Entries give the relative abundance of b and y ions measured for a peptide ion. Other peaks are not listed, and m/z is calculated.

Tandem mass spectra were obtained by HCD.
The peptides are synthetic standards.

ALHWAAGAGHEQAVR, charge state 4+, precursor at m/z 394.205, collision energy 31
175.119 = 0.325 y1, 185.128 = 0.024 b2, 274.187 = 0.064 y2, 289.819 = 0.021 y8^3
290.156 = 0.045 b5^2, 322.187 = 0.288 b3, 345.224 = 0.111 y3, 370.196 = 0.481 y6^2
389.703 = 0.028 b8^2, 398.707 = 0.487 y7^2, 434.225 = 0.279 y8^2, 462.736 = 1.000 y9^2
463.897 = 0.119 y13^3, 473.283 = 0.343 y4, 498.254 = 0.358 y10^2, 508.267 = 0.159 b4
533.773 = 0.132 y11^2, 579.304 = 0.269 b5, 602.326 = 0.665 y5, 626.813 = 0.084 y12^2
650.341 = 0.030 b6, 739.385 = 0.096 y6, 796.406 = 0.112 y7, 867.443 = 0.034 y8
924.465 = 0.041 y9, 995.502 = 0.047 y10

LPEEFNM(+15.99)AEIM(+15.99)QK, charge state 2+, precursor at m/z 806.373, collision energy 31
147.113 = 0.153 y1, 211.144 = 0.352 b2, 275.171 = 0.237 y2, 340.187 = 0.285 b3
422.207 = 0.586 y3, 469.229 = 0.309 b4, 535.291 = 0.379 y4, 572.262 = 0.050 y9^2
616.298 = 0.102 b5, 664.333 = 0.239 y5, 701.305 = 0.021 y11^2, 730.341 = 0.096 b6
735.371 = 0.363 y6, 749.831 = 1.000 y12^2, 877.376 = 0.069 b7, 882.406 = 0.173 y7
948.413 = 0.057 b8, 996.449 = 0.347 y8, 1077.456 = 0.238 b9, 1143.517 = 0.265 y9
1190.540 = 0.129 b10, 1272.560 = 0.213 y10, 1337.575 = 0.254 b11, 1401.603 = 0.174 y11

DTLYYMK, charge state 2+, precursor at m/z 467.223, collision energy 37
147.113 = 0.621 y1, 217.082 = 0.281 b2, 278.153 = 1.000 y2, 330.166 = 0.018 b3
441.217 = 0.576 y3, 604.280 = 0.497 y4, 717.364 = 0.195 y5

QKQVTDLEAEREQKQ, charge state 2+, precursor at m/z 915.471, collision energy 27
147.076 = 0.025 y1, 257.161 = 0.121 b2, 275.171 = 0.158 y2, 385.219 = 0.300 b3
403.230 = 0.095 y3, 484.288 = 0.137 b4, 532.273 = 0.060 y4, 585.336 = 0.047 b5
688.374 = 0.147 y5, 700.362 = 0.168 b6, 723.365 = 0.069 y12^2, 778.389 = 0.103 b13^2
787.394 = 0.375 y13^2, 813.446 = 0.053 b7, 817.416 = 0.102 y6, 842.437 = 1.000 b14^2
851.442 = 0.282 y14^2, 888.453 = 0.373 y7, 942.489 = 0.110 b8, 1017.496 = 0.255 y8
1130.580 = 0.504 y9, 1142.569 = 0.063 b10, 1245.607 = 0.313 y10, 1346.655 = 0.669 y11
1427.713 = 0.161 b12, 1445.723 = 0.383 y12, 1555.771 = 0.128 b13, 1573.782 = 0.393 y13

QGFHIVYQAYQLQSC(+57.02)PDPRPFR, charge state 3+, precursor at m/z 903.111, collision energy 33
175.119 = 0.045 y1, 186.087 = 0.015 b2, 288.174 = 0.009 y4^2, 333.156 = 0.017 b3
336.701 = 1.000 y5^2, 419.240 = 0.073 y3, 470.215 = 0.033 b4, 522.756 = 0.010 y8^2
522.767 = 0.010 b9^2, 566.272 = 0.061 y9^2, 583.299 = 0.027 b5, 604.298 = 0.008 b10^2
672.394 = 0.394 y5, 682.367 = 0.019 b6, 832.404 = 0.013 y13^2, 832.415 = 0.013 b14^2
845.430 = 0.012 b7, 867.923 = 0.021 y14^2, 931.952 = 0.013 y15^2, 1013.484 = 0.065 y16^2
1044.526 = 0.017 b9, 1063.018 = 0.089 y17^2, 1119.560 = 0.042 y18^2, 1188.089 = 0.010 y19^2
1261.624 = 0.007 y20^2

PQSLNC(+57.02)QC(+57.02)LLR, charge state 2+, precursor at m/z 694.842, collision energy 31
175.119 = 0.269 y1, 226.119 = 0.765 b2, 288.203 = 0.098 y2, 313.151 = 0.290 b3
401.287 = 0.083 y3, 426.235 = 0.104 b4, 540.278 = 0.066 b5, 561.318 = 0.143 y4
646.316 = 0.076 y10^2, 689.376 = 0.189 y5, 849.407 = 0.281 y6, 963.450 = 0.505 y7
1076.534 = 0.229 y8, 1163.566 = 1.000 y9, 1291.625 = 0.136 y10

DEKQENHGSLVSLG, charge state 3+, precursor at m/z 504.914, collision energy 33
187.090 = 0.083 b3^2, 189.123 = 0.642 y2, 245.077 = 0.324 b2, 276.155 = 0.077 y3
373.172 = 0.061 b3, 375.224 = 0.018 y4, 441.191 = 0.093 b7^2, 469.702 = 0.201 b8^2
488.308 = 0.016 y5, 501.230 = 0.078 b4, 513.218 = 0.913 b9^2, 569.760 = 1.000 b10^2
619.294 = 0.328 b11^2, 630.273 = 0.040 b5, 662.810 = 0.360 b12^2, 744.316 = 0.028 b6
881.375 = 0.056 b7, 938.396 = 0.026 b8, 1025.428 = 0.044 b9, 1138.512 = 0.038 b10

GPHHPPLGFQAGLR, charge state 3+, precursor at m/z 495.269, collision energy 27
155.081 = 0.041 b2, 175.119 = 0.073 y1, 263.630 = 0.111 b5^2, 272.664 = 0.053 y5^2
288.203 = 0.017 y2, 292.140 = 0.085 b3, 312.156 = 0.335 b6^2, 345.224 = 0.294 y3
346.198 = 0.068 y6^2, 368.698 = 0.393 b7^2, 397.209 = 0.250 b8^2, 416.262 = 0.763 y4
429.199 = 0.367 b4, 470.743 = 0.298 b9^2, 479.777 = 0.180 y9^2, 526.252 = 0.122 b5
528.303 = 1.000 y10^2, 534.772 = 0.295 b10^2, 544.320 = 0.617 y5, 570.291 = 0.107 b11^2
596.833 = 0.075 y11^2, 665.362 = 0.079 y12^2, 691.389 = 0.158 y6, 736.389 = 0.101 b7
748.410 = 0.726 y7, 793.410 = 0.241 b8, 861.494 = 0.155 y8, 940.479 = 0.177 b9
958.547 = 0.070 y9, 1055.600 = 0.097 y10